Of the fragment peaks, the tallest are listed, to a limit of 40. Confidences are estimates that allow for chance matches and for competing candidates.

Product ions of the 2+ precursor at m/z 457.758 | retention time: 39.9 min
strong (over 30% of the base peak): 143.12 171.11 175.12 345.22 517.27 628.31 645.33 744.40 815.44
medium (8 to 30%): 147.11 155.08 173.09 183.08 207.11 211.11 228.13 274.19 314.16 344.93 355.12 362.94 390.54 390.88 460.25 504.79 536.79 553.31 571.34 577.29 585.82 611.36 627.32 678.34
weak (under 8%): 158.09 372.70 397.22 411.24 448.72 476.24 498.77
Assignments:
175.12: y1
274.19: y2
345.22: y3
460.25: y4
517.27: y5
645.33: y6
744.40: y7
372.70: y7^2
815.44: y8
171.11: b2
158.09: y1-NH3
627.32: y6-H2O
628.31: y6-NH3
314.16: y6-H2O^2
143.12: a2
228.13: internal VQ
Top candidate: VAVQGDAVR [99%]
Intensity explained: 66%; Cleavages seen: 8 of 8; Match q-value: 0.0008

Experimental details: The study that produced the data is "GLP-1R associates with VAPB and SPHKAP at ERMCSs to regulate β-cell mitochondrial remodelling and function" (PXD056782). organism=Rattus norvegicus. Protease for the digest: trypsin. Acquisition: HCD on Q Exactive.